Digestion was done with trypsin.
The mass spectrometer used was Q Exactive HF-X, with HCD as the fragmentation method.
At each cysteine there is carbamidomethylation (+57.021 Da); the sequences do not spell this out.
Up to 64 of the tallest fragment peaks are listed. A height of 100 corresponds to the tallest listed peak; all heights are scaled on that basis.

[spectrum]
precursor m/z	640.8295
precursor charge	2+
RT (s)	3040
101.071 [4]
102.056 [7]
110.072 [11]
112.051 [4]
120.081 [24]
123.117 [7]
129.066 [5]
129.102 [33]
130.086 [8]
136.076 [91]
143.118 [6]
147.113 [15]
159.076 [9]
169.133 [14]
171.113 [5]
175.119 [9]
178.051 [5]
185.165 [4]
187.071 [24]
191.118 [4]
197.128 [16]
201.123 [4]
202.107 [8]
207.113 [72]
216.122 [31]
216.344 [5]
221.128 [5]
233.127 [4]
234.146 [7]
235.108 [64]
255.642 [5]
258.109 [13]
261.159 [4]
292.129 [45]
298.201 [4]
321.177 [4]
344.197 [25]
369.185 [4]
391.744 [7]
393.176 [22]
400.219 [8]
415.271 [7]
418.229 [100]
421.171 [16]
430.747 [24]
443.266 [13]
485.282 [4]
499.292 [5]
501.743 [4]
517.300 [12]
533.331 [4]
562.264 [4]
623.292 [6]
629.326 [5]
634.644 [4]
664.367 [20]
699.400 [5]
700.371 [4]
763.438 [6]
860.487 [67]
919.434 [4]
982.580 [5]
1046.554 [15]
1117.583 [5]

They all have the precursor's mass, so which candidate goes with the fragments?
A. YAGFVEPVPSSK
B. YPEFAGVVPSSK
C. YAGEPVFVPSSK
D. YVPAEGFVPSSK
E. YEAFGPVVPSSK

It's C: YAGEPVFVPSSK.

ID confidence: 99%
Annotated peaks: 147.113 = y1 | 234.146 = y2 | 321.177 = y3 | 418.229 = y4 | 517.300 = y5 | 664.367 = y6 | 763.438 = y7 | 860.487 = y8 | 430.747 = y8²⁺ | 1046.554 = y10 | 1117.583 = y11 | 235.108 = b2 | 292.129 = b3 | 421.171 = b4 | 129.102 = y1-H2O | 130.086 = y1-NH3 | 400.219 = y4-H2O | 499.292 = y5-H2O | 207.113 = a2 | 393.176 = a4 | 101.071 = internal AG-CO | 129.066 = internal AG | 159.076 = internal GE-CO | 169.133 = internal PV-CO | 187.071 = internal GE | 197.128 = internal PV | 258.109 = internal AGE | 344.197 = internal PVF | 443.266 = internal PVFV | 102.056 = imm E | 120.081 = imm F | 136.076 = imm Y